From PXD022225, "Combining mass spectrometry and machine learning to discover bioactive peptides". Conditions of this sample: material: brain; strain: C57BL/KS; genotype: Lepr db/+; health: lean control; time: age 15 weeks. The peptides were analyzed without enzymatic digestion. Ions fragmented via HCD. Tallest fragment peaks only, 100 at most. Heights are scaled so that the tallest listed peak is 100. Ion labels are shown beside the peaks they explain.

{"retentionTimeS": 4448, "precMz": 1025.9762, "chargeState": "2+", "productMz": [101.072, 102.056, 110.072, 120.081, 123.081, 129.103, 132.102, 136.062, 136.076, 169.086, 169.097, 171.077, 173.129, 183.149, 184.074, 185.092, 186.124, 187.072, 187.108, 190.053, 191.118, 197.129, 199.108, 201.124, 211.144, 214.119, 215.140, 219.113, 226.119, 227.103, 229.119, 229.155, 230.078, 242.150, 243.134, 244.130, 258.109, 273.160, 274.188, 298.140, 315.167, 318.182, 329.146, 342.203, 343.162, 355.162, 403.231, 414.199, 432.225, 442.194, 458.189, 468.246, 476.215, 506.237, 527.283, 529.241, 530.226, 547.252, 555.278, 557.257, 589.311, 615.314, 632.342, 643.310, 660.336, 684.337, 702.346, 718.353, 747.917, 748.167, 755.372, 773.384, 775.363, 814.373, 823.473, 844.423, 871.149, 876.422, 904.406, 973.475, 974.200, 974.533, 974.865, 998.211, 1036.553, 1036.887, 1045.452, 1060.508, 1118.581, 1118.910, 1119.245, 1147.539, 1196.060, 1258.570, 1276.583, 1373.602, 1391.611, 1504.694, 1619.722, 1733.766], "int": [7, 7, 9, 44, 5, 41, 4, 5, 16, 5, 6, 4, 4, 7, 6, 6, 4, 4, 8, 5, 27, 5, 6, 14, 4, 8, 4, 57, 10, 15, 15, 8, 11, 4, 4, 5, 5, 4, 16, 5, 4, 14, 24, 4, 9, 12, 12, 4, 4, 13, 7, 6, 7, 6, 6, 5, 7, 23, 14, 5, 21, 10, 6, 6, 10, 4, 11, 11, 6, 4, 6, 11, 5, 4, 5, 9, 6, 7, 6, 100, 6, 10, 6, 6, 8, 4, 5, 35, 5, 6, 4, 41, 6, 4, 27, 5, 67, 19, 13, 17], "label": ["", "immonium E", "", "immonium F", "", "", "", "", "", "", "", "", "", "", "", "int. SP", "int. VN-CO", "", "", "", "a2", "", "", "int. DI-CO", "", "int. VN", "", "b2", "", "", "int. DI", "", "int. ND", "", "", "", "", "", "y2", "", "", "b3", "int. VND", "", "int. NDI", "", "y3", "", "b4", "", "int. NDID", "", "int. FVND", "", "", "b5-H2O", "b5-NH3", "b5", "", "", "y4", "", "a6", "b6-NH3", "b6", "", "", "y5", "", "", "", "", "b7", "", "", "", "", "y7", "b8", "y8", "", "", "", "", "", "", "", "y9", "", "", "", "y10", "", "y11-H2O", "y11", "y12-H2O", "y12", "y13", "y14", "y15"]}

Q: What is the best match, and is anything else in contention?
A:
- AFVNDIDESSPGTEWERV: 99%

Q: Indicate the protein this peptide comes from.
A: Clathrin light chain A (Clta, O08585), residues 184 to 201.

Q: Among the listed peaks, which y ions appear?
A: y2, y3, y4, y5, y7, y8, y9, y10, y11, y12, y13, y14 and y15.

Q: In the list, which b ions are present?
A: b2, b3, b4, b5, b6, b7 and b8.